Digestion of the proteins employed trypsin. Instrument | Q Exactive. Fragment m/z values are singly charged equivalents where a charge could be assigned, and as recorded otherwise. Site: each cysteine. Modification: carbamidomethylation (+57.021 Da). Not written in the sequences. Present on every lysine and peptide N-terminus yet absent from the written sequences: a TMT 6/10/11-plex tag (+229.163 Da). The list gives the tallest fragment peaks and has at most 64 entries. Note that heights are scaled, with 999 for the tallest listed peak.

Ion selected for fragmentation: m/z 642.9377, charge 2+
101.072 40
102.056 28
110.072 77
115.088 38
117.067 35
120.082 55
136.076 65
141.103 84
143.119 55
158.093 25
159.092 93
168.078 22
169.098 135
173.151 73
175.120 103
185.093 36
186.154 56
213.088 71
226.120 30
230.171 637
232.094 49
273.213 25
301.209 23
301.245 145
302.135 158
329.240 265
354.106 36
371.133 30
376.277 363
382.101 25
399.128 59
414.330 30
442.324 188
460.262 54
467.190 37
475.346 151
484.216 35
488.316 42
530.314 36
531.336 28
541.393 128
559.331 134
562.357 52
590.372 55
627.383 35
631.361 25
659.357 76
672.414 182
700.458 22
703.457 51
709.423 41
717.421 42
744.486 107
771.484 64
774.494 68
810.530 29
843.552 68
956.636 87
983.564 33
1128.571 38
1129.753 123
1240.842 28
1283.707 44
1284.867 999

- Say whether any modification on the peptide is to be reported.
  No modification to report.

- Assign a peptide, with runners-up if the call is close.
  1. VIVTPAVK (98%)

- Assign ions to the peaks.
  376.277 → y1 +K
475.346 → y2 +V
744.486 → y5 +TPA
843.552 → y6 +V
956.636 → y7 +I
329.240 → b1 +V
442.324 → b2 +I
541.393 → b3 +V
810.530 → b6 +TPA
301.245 → a1
414.330 → a2
1284.867 → prec
230.171 → tag ion

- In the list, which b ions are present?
  b1, b2, b3 and b6.

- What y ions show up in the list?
  y1, y2, y5, y6 and y7.

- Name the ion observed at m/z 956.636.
  Peak m/z 956.636 -> y7: the last 7 residues (IVTPAVK), charge 1+.

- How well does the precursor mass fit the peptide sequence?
  Computed m/z 642.9364, giving +2.0 ppm error.